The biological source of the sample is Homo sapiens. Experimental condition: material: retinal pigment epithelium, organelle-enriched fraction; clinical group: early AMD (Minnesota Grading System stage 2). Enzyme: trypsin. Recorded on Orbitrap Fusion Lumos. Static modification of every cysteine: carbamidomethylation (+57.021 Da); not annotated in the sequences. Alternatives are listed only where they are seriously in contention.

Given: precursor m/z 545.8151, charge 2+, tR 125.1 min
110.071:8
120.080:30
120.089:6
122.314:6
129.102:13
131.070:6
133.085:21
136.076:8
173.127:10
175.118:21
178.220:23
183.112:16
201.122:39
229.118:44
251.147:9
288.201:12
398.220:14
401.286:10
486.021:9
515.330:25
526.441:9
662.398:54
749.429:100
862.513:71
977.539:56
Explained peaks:
y1 175.118
y2 288.201
y3 401.286
y4 515.330
y5 662.398
y6 749.429
y7 862.513
y8 977.539
b2 229.118
a2 201.122
Imm-F 120.080
Call: LDISFNLLR, confident
Calculated monoisotopic mass: 1089.6182 Da
Error: -2.4 ppm
Intensity explained: 75%
Backbone bonds with an ion: 8 of 8
Precursor neutral mass: 1089.616 Da
Peptide ends: one end was not made by the enzyme
Residues the ladder does not order: none